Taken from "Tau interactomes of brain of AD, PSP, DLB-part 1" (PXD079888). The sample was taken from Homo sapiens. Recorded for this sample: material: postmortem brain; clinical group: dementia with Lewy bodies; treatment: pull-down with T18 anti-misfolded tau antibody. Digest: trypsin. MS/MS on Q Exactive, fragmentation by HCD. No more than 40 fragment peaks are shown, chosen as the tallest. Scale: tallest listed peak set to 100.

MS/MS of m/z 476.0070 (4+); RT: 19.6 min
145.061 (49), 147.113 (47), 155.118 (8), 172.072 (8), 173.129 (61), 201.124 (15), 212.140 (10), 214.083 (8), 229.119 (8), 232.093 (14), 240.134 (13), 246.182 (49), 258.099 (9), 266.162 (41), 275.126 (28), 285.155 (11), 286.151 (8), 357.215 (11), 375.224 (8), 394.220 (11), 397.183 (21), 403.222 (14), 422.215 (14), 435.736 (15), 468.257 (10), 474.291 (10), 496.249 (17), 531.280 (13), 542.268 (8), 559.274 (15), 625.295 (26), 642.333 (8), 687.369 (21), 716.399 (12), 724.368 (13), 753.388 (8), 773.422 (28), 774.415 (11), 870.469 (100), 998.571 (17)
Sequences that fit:
#1 GNIHHKPGGGQVEVKSEK [favoured, 80%]
#2 something unlisted [outside chance, 20%]
Peak labels: 147.113 = y1; 687.369 = b6; 559.274 = b5; 422.215 = b4; 531.280 = a5; 285.155 = b3; 394.220 = a4; 172.072 = b2